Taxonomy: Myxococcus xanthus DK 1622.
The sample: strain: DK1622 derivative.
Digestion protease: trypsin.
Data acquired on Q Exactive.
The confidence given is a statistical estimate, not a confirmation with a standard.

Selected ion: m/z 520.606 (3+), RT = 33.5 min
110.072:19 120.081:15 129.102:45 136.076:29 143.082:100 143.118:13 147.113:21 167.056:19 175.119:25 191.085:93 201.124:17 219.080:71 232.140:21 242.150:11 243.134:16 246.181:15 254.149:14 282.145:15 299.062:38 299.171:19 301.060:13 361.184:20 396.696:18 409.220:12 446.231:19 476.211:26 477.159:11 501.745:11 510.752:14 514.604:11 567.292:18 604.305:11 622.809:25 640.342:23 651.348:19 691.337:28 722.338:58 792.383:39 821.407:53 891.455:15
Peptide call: QGLQLEVTSKDEGR
How sure: 99%
Theoretical neutral mass: 1558.7951 Da
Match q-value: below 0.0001
Taxon: Myxococcus xanthus
Measured neutral mass: 1558.796 Da
Peak annotations:
y7 792.383
y6 691.337
y4 476.211
y11-NH3++ 622.809
y1 175.119
y2 232.140
y3 361.184
b6-H2O 651.348
b3 299.171
y8++ 446.231
y7++ 396.696
y10++ 567.292
y8 891.455
b3-NH3 282.145
y9++ 510.752
b4-H2O 409.220
y5 604.305
p-H2O+++ 514.604
y9-H2O++ 501.745